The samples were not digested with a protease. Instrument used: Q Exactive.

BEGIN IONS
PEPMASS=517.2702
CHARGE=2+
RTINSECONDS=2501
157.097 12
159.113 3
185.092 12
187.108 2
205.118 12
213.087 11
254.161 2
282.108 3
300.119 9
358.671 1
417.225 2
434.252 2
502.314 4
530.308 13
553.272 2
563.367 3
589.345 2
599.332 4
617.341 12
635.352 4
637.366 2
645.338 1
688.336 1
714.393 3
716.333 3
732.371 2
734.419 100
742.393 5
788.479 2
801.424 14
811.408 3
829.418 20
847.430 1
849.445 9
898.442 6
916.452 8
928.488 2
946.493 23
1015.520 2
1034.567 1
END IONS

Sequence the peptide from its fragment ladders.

The precursor sits at m/z 517.2702 with charge 2+, so the neutral mass is 1032.526 Da.

Reading the y ions from the C-terminus, with water plus a proton (19.018) as the start:
y2 205.118: +186.100 = tentatively S + V, order unknown
y 637.366: +432.248 = a stretch that the mass alone does not identify
y 734.419: +97.053 = P
y 849.445: +115.026 = D
y 946.493: +97.048 = P
Taking the last y ion from MH+ leaves 87.04 = S

For the b series, read from the N-terminus and start from a proton (1.007):
b2 185.092: +184.085 = tentatively P + S, order unknown
b3 300.119: +115.027 = D
b5 553.272: +253.153 = tentatively P + R, order unknown
b6 716.333: +163.061 = Y
b7 829.418: +113.085 = L/I
b8 916.452: +87.034 = S
Final b -> MH+ less water: 99.07 = V

From b 553.272, y 637.366 and the neutral mass: 156.10 = R

The peptide assignment is SPDPRYLSV, for which the calculated mass is 1032.524 Da. These steps cannot tell L from I.

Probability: 99%
Identified fragments:
ion	m/z
y2	205.118
y5	637.366
y6	734.419
y7	849.445
y8	946.493
b2	185.092
b3	300.119
b5	553.272
b6	716.333
b6++	358.671
b7	829.418
b8	916.452
y2-H2O	187.108
y8-H2O	928.488
b3-H2O	282.108
b7-H2O	811.408
b8-H2O	898.442
a2	157.097
a6	688.336
a7	801.424
internal-PD	213.087
internal-PR	254.161
internal-PRY	417.225
internal-PRYL	530.308
internal-PRYLS	617.341